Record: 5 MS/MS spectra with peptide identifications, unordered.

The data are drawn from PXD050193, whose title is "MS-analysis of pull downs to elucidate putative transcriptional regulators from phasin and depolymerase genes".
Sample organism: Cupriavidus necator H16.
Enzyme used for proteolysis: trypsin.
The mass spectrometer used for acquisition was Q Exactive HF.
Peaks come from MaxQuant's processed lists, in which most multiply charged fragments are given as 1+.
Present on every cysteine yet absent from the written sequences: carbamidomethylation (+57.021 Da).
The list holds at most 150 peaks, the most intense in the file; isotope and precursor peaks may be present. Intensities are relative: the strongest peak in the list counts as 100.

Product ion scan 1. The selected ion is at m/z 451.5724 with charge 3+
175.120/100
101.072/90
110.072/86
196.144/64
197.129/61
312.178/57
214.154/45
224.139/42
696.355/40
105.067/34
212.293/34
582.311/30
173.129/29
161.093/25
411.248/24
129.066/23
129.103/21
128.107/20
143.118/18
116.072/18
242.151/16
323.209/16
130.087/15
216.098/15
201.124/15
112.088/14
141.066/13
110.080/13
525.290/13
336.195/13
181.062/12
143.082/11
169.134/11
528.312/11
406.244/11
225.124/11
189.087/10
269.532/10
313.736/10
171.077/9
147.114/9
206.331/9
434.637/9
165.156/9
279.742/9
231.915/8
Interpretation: QLVTSQNGNVHR (0.99)
PTMs: none | Formula: C55H93N21O19 | Bonds covered: 7 of 11 | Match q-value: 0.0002 | Protein match: Small ribosomal subunit protein bS6 (rpsF, Q0K9E5) | Residues whose order the peaks leave open: Q1-L2, V3-Q6
Fragment assignments: 101.072 = a1; 110.072 = imm. H; 112.088 = imm. R-NH3; 161.093 = TS-CO internal; 171.077 = TS-H2O internal; 173.129 = VT-CO internal; 175.120 = y1; 189.087 = TS internal; 201.124 = VT internal; 214.154 = a2; 216.098 = SQ internal; 224.139 = b2-H2O; 225.124 = b2-NH3; 242.151 = b2; 312.178 = y2; 323.209 = b3-H2O; 411.248 = y3; 525.290 = y4; 582.311 = y5; 696.355 = y6

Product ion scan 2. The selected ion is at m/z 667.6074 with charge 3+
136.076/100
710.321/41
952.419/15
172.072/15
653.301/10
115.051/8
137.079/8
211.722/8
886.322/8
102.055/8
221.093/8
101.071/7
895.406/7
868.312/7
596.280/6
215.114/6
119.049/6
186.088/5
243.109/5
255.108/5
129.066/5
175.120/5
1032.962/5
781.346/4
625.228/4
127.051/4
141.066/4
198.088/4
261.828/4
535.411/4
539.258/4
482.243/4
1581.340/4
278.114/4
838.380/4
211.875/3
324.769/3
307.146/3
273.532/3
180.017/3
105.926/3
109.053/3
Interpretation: QGGGGGGGDEGGYGGGAGGGGGYSR (0.99)
PTMs: none | Formula: C78H113N29O34 | Bonds covered: 11 of 24 | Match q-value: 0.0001 | Protein match: Single-stranded DNA-binding protein (ssb, A0A367PKY3) | Residues whose order the peaks leave open: Q1-G2, G4-G12, G16-A17, G21-S24
Fragment assignments: 101.071 = a1; 102.055 = imm. E; 115.051 = GG internal; 129.066 = GA internal; 136.076 = imm. Y; 137.079 = imm. Y 13C; 172.072 = GGG internal; 175.120 = y1; 186.088 = b2; 215.114 = a3; 221.093 = GY internal; 243.109 = b3; 278.114 = GGY internal; 539.258 = y5; 596.280 = y6; 625.228 = b9-H2O; 653.301 = y7; 710.321 = y8; 838.380 = y10; 868.312 = b12-H2O; 886.322 = b12; 895.406 = y11; 952.419 = y12

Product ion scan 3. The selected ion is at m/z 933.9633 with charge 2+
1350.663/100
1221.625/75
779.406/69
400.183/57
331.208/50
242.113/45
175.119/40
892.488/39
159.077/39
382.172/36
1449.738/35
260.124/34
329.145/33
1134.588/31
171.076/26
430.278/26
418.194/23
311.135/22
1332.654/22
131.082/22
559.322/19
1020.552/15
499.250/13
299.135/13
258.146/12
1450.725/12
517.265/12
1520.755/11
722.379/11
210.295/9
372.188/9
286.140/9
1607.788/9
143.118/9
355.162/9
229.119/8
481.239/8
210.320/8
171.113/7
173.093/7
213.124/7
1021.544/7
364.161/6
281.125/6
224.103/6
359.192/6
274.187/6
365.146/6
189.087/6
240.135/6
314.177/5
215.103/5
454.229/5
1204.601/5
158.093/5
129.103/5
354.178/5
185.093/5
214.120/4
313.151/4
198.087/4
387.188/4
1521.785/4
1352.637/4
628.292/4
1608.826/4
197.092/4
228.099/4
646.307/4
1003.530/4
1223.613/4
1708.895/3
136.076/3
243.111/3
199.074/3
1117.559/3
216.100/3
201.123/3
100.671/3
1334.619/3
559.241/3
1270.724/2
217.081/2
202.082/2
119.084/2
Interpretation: SATSAVESNQLGYEVGVR (0.99)
PTMs: none | Formula: C78H127N23O30 | Bonds covered: 16 of 17 | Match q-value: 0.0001 | Protein match: Cation/multidrug efflux system outer membrane porin (acrC5, Q0K7R6) | Residues whose order the peaks leave open: S1-A2
Fragment assignments: 131.082 = a2; 136.076 = imm. Y; 143.118 = AV-CO internal; 158.093 = y1-NH3; 159.077 = b2; 171.076 = TS-H2O internal; 171.113 = AV internal; 173.093 = AT internal; 175.119 = y1; 189.087 = TS internal; 199.074 = ES-H2O internal; 201.123 = VE-CO internal; 202.082 = SN internal; 217.081 = ES internal; 229.119 = VE internal; 240.135 = SAV-H2O internal; 242.113 = b3-H2O; 243.111 = NQ internal; 258.146 = SAV internal; 260.124 = b3; 274.187 = y2; 286.140 = EVG internal; 329.145 = b4-H2O; 331.208 = y3; 359.192 = TSAV internal; 387.188 = SAVE internal; 400.183 = b5-H2O; 418.194 = b5; 430.278 = y4; 499.250 = b6-H2O; 517.265 = b6; 559.322 = y5; 628.292 = b7-H2O; 646.307 = b7; 722.379 = y6; 779.406 = y7; 892.488 = y8; 1003.530 = y9-NH3; 1020.552 = y9; 1117.559 = y10-NH3; 1134.588 = y10; 1204.601 = y11-NH3; 1221.625 = y11; 1332.654 = y12-H2O; 1350.663 = y12; 1449.738 = y13; 1520.755 = y14; 1607.788 = y15

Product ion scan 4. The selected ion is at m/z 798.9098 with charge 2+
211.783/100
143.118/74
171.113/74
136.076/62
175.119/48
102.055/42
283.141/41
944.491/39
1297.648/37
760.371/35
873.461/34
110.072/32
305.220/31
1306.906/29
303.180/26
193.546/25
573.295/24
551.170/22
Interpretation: AVEPANAALAAWEQR (0.99)
PTMs: none | Formula: C70H109N21O22 | Bonds covered: 7 of 14 | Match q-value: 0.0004 | Residues whose order the peaks leave open: A1-V2, P4-A7, A10-E13
Fragment assignments: 102.055 = imm. E; 143.118 = a2; 171.113 = b2; 175.119 = y1; 283.141 = PAN internal; 303.180 = y2; 760.371 = y6; 873.461 = y7; 944.491 = y8; 1297.648 = y12

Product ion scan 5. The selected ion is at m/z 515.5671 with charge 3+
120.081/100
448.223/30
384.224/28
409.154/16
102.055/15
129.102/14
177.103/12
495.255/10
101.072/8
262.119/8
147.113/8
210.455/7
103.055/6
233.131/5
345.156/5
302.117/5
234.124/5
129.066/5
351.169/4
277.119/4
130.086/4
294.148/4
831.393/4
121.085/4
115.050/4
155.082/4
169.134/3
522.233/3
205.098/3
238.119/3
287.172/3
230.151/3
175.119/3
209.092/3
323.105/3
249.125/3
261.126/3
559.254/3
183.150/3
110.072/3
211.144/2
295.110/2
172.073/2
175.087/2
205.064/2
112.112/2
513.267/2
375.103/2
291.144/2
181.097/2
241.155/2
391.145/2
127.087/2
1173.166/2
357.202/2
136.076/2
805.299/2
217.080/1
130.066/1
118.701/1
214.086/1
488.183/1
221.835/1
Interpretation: NFM[Oxidation]IQGGGFEPGM[Oxidation]K (0.99)
PTMs: oxidation on M3 and oxidation on M13 | Formula: C67H101N17O21S2 | Bonds covered: 7 of 13 | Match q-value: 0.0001 | Protein match: Peptidyl-prolyl cis-trans isomerase (ppiB, Q0KCB2) | Residues whose order the peaks leave open: N1-F2, Q5-E10
Fragment assignments: 101.072 = imm. Q; 102.055 = imm. E; 115.050 = GG internal; 120.081 = imm. F; 121.085 = imm. F 13C; 127.087 = PG-CO internal; 129.102 = y1-H2O; 130.086 = y1-NH3; 147.113 = y1; 155.082 = PG internal; 172.073 = GGG internal; 177.103 = GF-CO internal; 205.064 = GM[Oxidation] internal; 205.098 = GF internal; 230.151 = y2-CH4SO; 233.131 = M[Oxidation]I-CO internal; 234.124 = a2; 261.126 = M[Oxidation]I internal; 262.119 = b2; 277.119 = y2-NH3; 287.172 = y3-CH4SO; 294.148 = y2; 295.110 = FM[Oxidation] internal; 302.117 = PGM[Oxidation] internal; 345.156 = b3-CH4SO; 351.169 = y3; 384.224 = y4-CH4SO; 391.145 = b3-H2O; 409.154 = b3; 448.223 = y4; 513.267 = y5-CH4SO; 522.233 = b4; 559.254 = y5-H2O